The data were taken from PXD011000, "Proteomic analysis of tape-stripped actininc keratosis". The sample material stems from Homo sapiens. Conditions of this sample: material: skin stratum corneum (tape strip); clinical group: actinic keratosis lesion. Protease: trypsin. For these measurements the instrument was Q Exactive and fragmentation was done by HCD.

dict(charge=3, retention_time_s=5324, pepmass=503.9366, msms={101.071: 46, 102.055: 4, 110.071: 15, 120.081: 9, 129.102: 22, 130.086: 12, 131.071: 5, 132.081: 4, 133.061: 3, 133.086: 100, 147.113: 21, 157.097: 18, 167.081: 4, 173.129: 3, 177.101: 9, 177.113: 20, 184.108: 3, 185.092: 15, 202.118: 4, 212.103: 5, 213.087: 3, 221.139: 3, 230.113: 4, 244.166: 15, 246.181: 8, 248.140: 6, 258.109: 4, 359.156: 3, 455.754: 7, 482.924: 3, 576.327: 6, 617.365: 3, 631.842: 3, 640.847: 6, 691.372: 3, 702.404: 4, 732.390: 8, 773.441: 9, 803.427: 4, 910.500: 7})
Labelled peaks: 147.113: y_1, 246.181: y_2, 173.129: y_3++, 702.404: y_6, 773.441: y_7, 910.500: y_8, 455.754: y_8++, 576.327: y_11++, 640.847: y_12++, 691.372: y_13++, 230.113: b_2, 359.156: b_3, 129.102: y_1-H2O, 130.086: y_1-NH3, 631.842: y_12-H2O++, 212.103: b_2-H2O, 101.071: a_1, 202.118: a_2, 258.109: internal EGA, 102.055: Imm-E, 110.071: Imm-H
Best hit: [+57.0215]-ATEGAIHAVEEVVK (prob. 85%)
Monoisotopic mass: 1508.7835 Da | Share of listed intensity explained: 45% | Cleavages seen: 9 of 13 | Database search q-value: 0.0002 | Protein's organism: Homo sapiens | Measured neutral mass: 1508.788 Da | Stretches of unproven order: G4-I6, V9-E11